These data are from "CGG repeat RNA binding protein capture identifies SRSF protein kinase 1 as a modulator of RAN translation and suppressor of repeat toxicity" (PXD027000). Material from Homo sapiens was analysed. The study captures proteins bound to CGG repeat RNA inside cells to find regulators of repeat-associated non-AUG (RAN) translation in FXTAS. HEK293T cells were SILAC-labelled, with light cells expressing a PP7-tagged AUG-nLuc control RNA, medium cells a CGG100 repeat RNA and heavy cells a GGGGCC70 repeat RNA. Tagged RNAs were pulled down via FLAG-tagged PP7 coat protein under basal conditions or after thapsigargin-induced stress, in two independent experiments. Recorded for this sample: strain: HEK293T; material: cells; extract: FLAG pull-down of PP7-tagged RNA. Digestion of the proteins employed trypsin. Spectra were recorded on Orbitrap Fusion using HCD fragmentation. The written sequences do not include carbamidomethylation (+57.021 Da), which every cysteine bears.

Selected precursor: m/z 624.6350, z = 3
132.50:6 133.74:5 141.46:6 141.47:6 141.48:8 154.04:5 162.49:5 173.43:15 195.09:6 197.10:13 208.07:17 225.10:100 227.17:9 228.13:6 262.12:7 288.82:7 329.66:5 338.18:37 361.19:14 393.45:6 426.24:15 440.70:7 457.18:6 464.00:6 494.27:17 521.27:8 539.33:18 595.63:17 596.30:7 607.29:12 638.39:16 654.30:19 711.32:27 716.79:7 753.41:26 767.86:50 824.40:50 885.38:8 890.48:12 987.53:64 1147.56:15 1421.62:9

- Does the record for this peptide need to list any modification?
  Yes; a heavy SILAC label on R16.

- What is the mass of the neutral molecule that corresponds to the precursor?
  1870.883 Da, i.e. (m/z − 1.00728) × 3.

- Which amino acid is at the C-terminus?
  R, that is, arginine.

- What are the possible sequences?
  #1 SHLLNCCPHDVLSGTR(+6.02) (confidence 99%)

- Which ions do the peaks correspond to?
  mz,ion
225.10,b2
987.53,y9
767.86,y13++
824.40,y14++
338.18,b3
711.32,y12++
753.41,y7
654.30,y11++
539.33,y5
595.63,y15+++
494.27,y9++
638.39,y6
1147.56,y10
426.24,y4
197.10,a2
890.48,y8
227.17,internal LL
1421.62,y12
228.13,internal LN